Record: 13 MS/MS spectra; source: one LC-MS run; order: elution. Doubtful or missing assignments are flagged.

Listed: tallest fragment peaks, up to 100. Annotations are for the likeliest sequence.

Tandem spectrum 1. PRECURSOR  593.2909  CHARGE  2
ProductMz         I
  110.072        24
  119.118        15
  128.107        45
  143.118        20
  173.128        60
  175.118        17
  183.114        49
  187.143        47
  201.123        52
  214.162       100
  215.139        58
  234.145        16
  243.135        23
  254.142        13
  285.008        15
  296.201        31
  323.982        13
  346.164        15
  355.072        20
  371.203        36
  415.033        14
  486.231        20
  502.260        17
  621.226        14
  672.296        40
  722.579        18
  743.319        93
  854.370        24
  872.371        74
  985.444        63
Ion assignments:
m/z 234.15: y2
m/z 371.20: y3
m/z 486.23: y4
m/z 672.30: y6
m/z 743.32: y7
m/z 872.37: y8
m/z 985.44: y9
m/z 201.12: b2
m/z 854.37: y8-H2O
m/z 183.11: b2-H2O
m/z 296.20: b3-H2O
m/z 173.13: a2
m/z 187.14: int. TL-CO
m/z 215.14: int. TL
m/z 243.14: int. LE
m/z 110.07: immonium H
Top hit: VTLEAGEDHSK (99%)

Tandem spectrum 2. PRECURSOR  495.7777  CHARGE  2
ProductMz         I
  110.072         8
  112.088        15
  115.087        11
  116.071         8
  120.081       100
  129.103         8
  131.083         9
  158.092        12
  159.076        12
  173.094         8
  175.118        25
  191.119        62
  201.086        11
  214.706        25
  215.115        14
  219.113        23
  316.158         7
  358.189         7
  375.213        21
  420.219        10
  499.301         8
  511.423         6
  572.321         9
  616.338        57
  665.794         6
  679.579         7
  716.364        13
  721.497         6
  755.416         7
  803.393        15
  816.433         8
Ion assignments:
m/z 175.12: y1
m/z 420.22: y4
m/z 616.34: y6
m/z 219.11: b2
m/z 375.21: b3
m/z 816.43: b8
m/z 158.09: y1-NH3
m/z 215.12: y2-NH3
m/z 316.16: y3-NH3
m/z 755.42: y7-NH3
m/z 358.19: b3-NH3
m/z 191.12: a2
m/z 131.08: int. TG-CO
m/z 159.08: int. TG
m/z 112.09: immonium R-NH3
m/z 120.08: immonium F
Top hit: AFRPVSTGR (99%)

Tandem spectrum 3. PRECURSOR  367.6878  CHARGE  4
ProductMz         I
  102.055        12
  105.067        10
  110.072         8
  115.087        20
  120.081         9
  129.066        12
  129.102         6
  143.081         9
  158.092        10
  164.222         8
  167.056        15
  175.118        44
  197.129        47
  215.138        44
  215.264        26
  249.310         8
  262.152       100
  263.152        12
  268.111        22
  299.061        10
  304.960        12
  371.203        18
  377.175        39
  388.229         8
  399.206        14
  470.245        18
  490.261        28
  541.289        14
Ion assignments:
m/z 175.12: y1
m/z 399.21: y3
m/z 470.25: y4
m/z 371.20: b3
m/z 158.09: y1-NH3
m/z 102.06: immonium E
m/z 110.07: immonium H
Top hit: RVDQDELAAASHR (90%)

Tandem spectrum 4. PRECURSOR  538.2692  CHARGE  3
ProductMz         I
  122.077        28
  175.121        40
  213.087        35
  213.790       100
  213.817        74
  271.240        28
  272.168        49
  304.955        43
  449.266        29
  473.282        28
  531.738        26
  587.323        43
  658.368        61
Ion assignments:
m/z 175.12: y1
m/z 473.28: y4
m/z 587.32: y5
m/z 658.37: y6
Top hit: IESENPDAVANVQAR (90%)

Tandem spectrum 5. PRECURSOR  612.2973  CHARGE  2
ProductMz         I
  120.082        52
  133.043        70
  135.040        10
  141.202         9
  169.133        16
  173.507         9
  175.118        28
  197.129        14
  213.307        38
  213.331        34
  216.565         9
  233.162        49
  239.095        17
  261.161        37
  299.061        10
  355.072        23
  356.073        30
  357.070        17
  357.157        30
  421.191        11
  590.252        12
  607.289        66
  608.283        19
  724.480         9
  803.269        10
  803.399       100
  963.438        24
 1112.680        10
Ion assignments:
m/z 175.12: y1
m/z 607.29: y5
m/z 803.40: y7
m/z 963.44: y8
m/z 261.16: b2
m/z 421.19: b3
m/z 590.25: y5-NH3
m/z 233.16: a2
m/z 169.13: int. PV-CO
m/z 197.13: int. PV
m/z 357.16: int. C[+57.0215]PV
m/z 120.08: immonium F
m/z 133.04: immonium C(cam)
Top hit: FLC[+57.0215]PVPGYDR (90%)

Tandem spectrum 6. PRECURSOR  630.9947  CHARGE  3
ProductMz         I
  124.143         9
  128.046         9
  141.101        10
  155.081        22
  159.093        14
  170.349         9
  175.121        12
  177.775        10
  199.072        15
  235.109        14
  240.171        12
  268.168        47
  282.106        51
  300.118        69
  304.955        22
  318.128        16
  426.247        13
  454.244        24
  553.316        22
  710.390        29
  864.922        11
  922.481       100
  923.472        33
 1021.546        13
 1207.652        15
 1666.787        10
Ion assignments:
m/z 175.12: y1
m/z 710.39: y6
m/z 922.48: y8
m/z 1021.55: y9
m/z 318.13: b3
m/z 199.07: b2-H2O
m/z 300.12: b3-H2O
m/z 155.08: int. PG
m/z 268.17: int. PGI
m/z 454.24: int. PGIW
m/z 553.32: int. PGIWV
m/z 159.09: immonium W
Top hit: DTTVPGIWVPDTPLSHR (90%)

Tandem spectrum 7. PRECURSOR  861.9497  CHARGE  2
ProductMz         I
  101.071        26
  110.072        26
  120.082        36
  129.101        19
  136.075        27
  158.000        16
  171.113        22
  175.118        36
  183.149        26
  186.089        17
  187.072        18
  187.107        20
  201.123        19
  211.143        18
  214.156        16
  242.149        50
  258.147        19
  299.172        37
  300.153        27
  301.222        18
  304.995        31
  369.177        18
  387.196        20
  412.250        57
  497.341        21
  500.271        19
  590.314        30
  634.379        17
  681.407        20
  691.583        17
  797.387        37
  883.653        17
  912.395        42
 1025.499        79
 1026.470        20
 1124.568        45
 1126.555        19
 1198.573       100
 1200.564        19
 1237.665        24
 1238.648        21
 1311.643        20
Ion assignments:
m/z 175.12: y1
m/z 797.39: y7
m/z 912.40: y8
m/z 1025.50: y9
m/z 1124.57: y10
m/z 1237.67: y11
m/z 187.11: b2
m/z 258.15: int. SLG
m/z 136.08: immonium Y
Top hit: VSLGELVIDEGTYTAR (90%)

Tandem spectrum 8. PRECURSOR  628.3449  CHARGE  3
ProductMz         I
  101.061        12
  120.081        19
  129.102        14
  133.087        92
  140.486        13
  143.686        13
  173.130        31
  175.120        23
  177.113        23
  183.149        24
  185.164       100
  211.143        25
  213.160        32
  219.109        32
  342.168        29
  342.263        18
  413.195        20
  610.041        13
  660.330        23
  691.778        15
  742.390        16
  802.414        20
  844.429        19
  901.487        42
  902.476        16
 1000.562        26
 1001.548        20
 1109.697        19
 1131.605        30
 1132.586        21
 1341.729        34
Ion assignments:
m/z 175.12: y1
m/z 802.41: y6
m/z 901.49: y7
m/z 1000.56: y8
m/z 1131.61: y9
m/z 1341.73: y11
m/z 213.16: b2
m/z 185.16: a2
m/z 120.08: immonium F
Top hit: VISGGQPIMVVTEHFLR (90%)

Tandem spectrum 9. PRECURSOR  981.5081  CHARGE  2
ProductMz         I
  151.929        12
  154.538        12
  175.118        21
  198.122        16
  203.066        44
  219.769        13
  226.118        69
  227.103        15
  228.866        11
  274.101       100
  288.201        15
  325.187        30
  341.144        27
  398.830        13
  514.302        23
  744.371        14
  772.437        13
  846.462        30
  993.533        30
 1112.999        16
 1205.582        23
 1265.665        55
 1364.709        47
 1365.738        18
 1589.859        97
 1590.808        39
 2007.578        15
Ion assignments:
m/z 175.12: y1
m/z 288.20: y2
m/z 846.46: y7
m/z 993.53: y8
m/z 1265.67: y11
m/z 1364.71: y12
m/z 1589.86: y14
m/z 203.07: b2
m/z 274.10: b3
m/z 772.44: y6-NH3
m/z 198.12: int. PQ-CO
m/z 226.12: int. PQ
m/z 325.19: int. VPQ
Top hit: SDAVPQVGSQFGPYQLLR (90%)

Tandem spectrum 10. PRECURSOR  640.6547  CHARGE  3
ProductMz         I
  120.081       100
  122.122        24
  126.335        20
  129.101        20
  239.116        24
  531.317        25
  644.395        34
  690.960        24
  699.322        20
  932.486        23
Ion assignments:
m/z 531.32: y5
m/z 644.40: y6
m/z 239.12: b2
m/z 699.32: b7
m/z 129.10: y1-H2O
m/z 120.08: immonium F
Top hit: THAFGNASFDDLLAALEK (60%)

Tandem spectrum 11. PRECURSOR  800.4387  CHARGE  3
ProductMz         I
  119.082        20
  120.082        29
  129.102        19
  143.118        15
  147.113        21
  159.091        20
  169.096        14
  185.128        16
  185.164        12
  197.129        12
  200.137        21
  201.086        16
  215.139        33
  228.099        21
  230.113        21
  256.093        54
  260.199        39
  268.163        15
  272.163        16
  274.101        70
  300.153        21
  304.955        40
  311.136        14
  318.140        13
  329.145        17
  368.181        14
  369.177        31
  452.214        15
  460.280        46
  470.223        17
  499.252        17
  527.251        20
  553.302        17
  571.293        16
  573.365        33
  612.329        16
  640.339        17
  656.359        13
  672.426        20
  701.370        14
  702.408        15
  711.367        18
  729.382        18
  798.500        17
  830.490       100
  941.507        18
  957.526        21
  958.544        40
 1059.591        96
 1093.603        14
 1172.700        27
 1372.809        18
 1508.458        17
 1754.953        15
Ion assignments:
m/z 147.11: y1
m/z 260.20: y2
m/z 460.28: y4
m/z 573.37: y5
m/z 672.43: y6
m/z 830.49: y8
m/z 958.54: y9
m/z 1059.59: y10
m/z 1172.70: y11
m/z 274.10: b3
m/z 729.38: b8
m/z 129.10: y1-H2O
m/z 256.09: b3-H2O
m/z 369.18: b4-H2O
m/z 470.22: b5-H2O
m/z 527.25: b6-H2O
m/z 640.34: b7-H2O
m/z 711.37: b8-H2O
m/z 185.13: int. LA
m/z 197.13: int. TI-H2O
m/z 201.09: int. EA
m/z 215.14: int. TI
m/z 230.11: int. TQ
m/z 272.16: int. GTI
m/z 329.15: int. EAGA
Top hit: DGTITGLAVEAGAAITQGTVLAEIK (90%)

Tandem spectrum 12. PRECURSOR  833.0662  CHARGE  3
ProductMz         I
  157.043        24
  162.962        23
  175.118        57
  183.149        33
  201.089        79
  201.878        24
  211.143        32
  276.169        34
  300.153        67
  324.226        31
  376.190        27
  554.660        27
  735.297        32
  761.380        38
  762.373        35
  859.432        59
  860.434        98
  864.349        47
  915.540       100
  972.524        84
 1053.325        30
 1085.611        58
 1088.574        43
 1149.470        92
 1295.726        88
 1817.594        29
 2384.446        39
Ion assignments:
m/z 175.12: y1
m/z 276.17: y2
m/z 761.38: y6
m/z 860.43: y7
m/z 1088.57: y9
m/z 735.30: b6
m/z 864.35: b7
m/z 1149.47: b10
Top hit: RGYNEDEVDAFLDLVENELTR (90%)

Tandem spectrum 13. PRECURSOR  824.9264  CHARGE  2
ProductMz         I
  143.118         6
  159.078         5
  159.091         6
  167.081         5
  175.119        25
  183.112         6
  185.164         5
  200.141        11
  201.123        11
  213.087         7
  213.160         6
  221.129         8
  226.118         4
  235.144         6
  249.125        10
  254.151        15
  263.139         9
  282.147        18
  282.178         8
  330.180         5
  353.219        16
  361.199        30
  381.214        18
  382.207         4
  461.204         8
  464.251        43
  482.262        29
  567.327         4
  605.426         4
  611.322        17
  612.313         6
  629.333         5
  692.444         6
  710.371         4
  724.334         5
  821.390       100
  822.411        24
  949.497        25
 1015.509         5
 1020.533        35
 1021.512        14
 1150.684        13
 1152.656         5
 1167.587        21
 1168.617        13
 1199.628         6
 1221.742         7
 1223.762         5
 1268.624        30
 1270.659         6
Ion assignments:
m/z 175.12: y1
m/z 361.20: y2
m/z 724.33: y5
m/z 821.39: y6
m/z 949.50: y7
m/z 1020.53: y8
m/z 1167.59: y9
m/z 1268.62: y10
m/z 282.15: b3
m/z 381.21: b4
m/z 482.26: b5
m/z 629.33: b6
m/z 464.25: b5-H2O
m/z 611.32: b6-H2O
m/z 612.31: b6-NH3
m/z 1270.66: b12-H2O
m/z 254.15: a3
m/z 353.22: a4
m/z 183.11: int. VT-H2O
m/z 200.14: int. AK
m/z 201.12: int. VT
m/z 221.13: int. TF-CO
m/z 249.13: int. TF
m/z 461.20: int. PYAE
m/z 159.09: immonium W
Top hit: [-17.0265]-QAVVTFAKPYAEWR (99%)

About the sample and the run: This one is from Mycobacterium tuberculosis. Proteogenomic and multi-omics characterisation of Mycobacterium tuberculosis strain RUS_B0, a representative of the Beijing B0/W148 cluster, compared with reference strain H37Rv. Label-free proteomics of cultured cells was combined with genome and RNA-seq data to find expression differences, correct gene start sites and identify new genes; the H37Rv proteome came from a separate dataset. Cells grown statically in Middlebrook 7H9 with OADC, bead-beating lysis, SDS/DTT, 1D SDS-PAGE, in-gel trypsin digestion (fractionated or total load), C18 cleanup; nano-LC C18 with Q Exactive HF, data-dependent top-25 HCD. Recorded for this sample: material: cells; medium: Middlebrook 7H9 with OADC; extract: whole-cell lysate, in-gel trypsin digest. Digestion of the proteins employed trypsin.